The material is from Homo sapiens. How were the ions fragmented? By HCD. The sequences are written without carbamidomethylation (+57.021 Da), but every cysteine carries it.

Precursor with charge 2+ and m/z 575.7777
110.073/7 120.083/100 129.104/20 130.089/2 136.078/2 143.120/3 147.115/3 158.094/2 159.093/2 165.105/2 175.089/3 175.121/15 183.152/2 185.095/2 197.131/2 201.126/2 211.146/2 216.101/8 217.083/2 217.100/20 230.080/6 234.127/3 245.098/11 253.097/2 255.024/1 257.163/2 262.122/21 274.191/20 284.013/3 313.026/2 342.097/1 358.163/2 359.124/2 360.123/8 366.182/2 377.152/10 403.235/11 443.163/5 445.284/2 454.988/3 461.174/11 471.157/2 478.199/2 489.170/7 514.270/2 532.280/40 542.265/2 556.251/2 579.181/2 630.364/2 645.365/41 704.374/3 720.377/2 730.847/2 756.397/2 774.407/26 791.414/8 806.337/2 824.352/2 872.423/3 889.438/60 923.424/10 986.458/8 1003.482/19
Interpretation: FNDEIEEVR
Est. probability: 99%
Mods: none
Formula: C49H75N13O19
Theoretical neutral mass: 1149.5302 Da
Precursor mass error: +9.2 ppm
Intensity explained: 73%
Protein: Integrator complex subunit 4 (INTS4, Q96HW7)
Residues: 420-428
Order taken from the database: none
Matched peaks: 120.08 (imm. F) | 889.44 (y7) | 645.37 (y5) | 532.28 (y4) | 774.41 (y6) | 262.12 (b2) | 274.19 (y2) | 1003.48 (y8) | 175.12 (y1) | 403.24 (y3) | 245.10 (b2-NH3) | 377.15 (b3) | 986.46 (y8-NH3) | 360.12 (b3-NH3) | 489.17 (b4-NH3) | 230.08 (int. ND) | 234.13 (a2) | 359.12 (int. NDE) | 158.09 (y1-NH3) | 756.40 (y6-H2O) | 514.27 (y4-H2O) | 257.16 (y2-NH3) | 358.16 (int. DEI)